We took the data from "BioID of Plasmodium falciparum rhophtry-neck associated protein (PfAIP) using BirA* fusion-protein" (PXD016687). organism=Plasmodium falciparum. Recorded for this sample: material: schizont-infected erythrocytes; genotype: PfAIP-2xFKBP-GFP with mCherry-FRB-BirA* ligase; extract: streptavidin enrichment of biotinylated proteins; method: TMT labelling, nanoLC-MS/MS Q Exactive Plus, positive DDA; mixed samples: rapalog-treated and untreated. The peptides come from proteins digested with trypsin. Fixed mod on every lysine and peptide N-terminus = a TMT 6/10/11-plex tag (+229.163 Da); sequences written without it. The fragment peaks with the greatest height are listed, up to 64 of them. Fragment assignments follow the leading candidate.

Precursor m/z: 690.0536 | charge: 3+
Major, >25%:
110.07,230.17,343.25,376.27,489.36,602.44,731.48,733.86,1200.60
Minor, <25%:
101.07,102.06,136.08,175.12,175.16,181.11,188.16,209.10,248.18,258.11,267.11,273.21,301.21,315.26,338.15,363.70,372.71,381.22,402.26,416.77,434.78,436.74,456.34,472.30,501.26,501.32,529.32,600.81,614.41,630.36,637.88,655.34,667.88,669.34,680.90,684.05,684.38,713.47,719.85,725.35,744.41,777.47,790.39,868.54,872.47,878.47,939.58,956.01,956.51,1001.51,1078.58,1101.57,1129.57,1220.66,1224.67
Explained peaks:
110.07	immonium H
230.17	whole tag
602.44	y3
376.27	y1
489.36	y2
731.48	y4
733.86	b11++
343.25	b1
1200.60	b9
1001.51	b7
868.54	y5
434.78	y5++
1129.57	b8
744.41	b5
267.11	internal HE
872.47	b6
101.07	immonium Q
669.34	b10++
630.36	b4
472.30	b2
209.10	internal AH
315.26	a1
529.32	b3
939.58	y6
684.38	precursor-NH3+++
102.06	immonium E
713.47	y4-H2O
790.39	b12++
338.15	internal AHE
501.32	a3
181.11	internal AH-CO
725.35	b11-NH3++
1101.57	a8
258.11	internal QE
684.05	precursor-H2O+++
Leading candidate: LEGTNQEQAHEIIK (secure)
Molecular formula: C84[13C]8H152N22[15N]2O29; Calculated mass: 2067.1366 Da; Intensity explained: 76%; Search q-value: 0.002; Protein match: Succinate--CoA ligase [ADP-forming] subunit beta, mitochondrial (PF3D7_1431600, Q8ILE9); Location: 410-423; Neutral mass: 2067.139 Da; Stretches of unproven order: none